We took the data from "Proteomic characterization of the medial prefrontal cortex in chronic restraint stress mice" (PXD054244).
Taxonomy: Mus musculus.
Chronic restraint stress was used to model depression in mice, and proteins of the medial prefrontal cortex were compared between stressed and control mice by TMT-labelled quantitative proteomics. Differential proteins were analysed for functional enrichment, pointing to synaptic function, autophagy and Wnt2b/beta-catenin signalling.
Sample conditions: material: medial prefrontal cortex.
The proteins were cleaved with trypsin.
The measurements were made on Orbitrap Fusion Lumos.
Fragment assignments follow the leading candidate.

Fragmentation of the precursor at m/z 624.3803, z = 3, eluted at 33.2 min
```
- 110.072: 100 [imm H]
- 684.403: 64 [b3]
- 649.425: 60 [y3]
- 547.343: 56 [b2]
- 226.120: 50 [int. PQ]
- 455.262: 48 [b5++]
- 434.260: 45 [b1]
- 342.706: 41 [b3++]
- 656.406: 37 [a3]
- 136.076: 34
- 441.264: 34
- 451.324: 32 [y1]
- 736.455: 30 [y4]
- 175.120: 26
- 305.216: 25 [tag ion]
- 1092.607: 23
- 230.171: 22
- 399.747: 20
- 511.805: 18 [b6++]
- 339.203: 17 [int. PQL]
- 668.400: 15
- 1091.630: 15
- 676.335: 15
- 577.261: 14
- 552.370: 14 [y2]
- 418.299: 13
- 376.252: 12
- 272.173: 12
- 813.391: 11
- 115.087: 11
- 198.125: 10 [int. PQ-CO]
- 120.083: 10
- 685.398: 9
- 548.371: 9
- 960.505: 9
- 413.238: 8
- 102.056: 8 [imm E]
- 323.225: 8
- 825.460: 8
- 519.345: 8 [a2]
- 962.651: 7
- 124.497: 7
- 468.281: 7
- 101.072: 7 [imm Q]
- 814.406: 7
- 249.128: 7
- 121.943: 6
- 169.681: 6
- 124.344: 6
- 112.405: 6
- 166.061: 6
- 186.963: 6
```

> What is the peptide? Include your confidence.
(tmtpro)-ELHPQLLSPTK(tmtpro) [99%]
Probably mixed in: (tmtpro)-YSLYEVHVSGEER (3+, m/z 624.66): y1 175.12, y5 577.26, b3 668.40, y7 813.39, b5 960.51